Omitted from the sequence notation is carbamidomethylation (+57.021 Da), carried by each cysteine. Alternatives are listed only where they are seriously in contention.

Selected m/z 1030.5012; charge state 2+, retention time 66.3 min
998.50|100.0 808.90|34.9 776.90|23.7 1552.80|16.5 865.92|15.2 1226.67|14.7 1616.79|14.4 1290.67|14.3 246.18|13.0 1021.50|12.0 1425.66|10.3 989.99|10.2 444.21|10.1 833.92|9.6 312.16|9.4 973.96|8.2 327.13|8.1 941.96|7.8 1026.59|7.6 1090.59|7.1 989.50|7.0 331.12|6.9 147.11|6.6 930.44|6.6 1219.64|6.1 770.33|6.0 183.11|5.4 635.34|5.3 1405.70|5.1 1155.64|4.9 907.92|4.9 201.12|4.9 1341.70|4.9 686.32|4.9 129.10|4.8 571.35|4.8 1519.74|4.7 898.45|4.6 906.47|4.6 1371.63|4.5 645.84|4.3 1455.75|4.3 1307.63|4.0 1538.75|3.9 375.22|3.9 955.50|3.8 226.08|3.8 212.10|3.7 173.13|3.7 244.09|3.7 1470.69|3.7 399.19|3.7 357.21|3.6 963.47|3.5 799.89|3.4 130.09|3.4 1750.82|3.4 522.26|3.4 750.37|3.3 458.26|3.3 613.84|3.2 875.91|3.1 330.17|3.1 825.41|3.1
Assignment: LSENPNDAEALRDLM[Oxidation]EVK
Assignment confidence: very strong, 99%
PTMs: oxidation on M15
Molecular formula: C85H142N24O33S
Calculated mass: 2058.9892 Da
Intensity explained: 90%
Backbone bonds with an ion: 16 of 17
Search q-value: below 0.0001
Species: Pisum sativum
Residues the ladder does not order: A10-L11
Matched peaks:
998.50 precursor-CH4SO++
808.90 y14++
776.90 y14-CH4SO++
1552.80 y14-CH4SO+
865.92 y15++
1226.67 y11-CH4SO+
1616.79 y14+
1290.67 y11+
246.18 y2+
1021.50 precursor-H2O++
1425.66 b13+
444.21 b4+
833.92 y15-CH4SO++
312.16 b3-H2O+
973.96 y17++
327.13 int PND
941.96 y17-CH4SO++
1026.59 y9-CH4SO+
1090.59 y9+
331.12 int SEN
147.11 y1+
930.44 y16++
1219.64 y10+
770.33 b7+
183.11 b2-H2O+
635.34 y5+
1405.70 y12+
1155.64 y10-CH4SO+
907.92 b16++
201.12 b2+
1341.70 y12-CH4SO+
129.10 y1-H2O+
571.35 y5-CH4SO+
1519.74 y13+
906.47 y7+
645.84 y11++
1455.75 y13-CH4SO+
1538.75 b14+
375.22 y3+
226.08 int EN-H2O
212.10 int NP
173.13 a2+
244.09 int EN
357.21 y3-H2O+
799.89 y14-H2O++
130.09 y1-NH3+
1750.82 b16-CH4SO+
522.26 y4+
750.37 y6+
458.26 y4-CH4SO+
613.84 y11-CH4SO++
330.17 b3+

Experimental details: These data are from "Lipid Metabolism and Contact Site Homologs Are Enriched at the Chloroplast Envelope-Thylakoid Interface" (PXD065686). The sample comes from Lathyrus oleraceus. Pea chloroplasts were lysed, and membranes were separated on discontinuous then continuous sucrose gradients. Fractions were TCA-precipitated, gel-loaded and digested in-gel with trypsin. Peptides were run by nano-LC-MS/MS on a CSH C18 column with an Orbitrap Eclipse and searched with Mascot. The sample: material: chloroplast membrane fraction; extract: sucrose gradient membrane fraction, in-gel tryptic digest. The proteins had been digested by trypsin. For these measurements the instrument was Orbitrap Eclipse.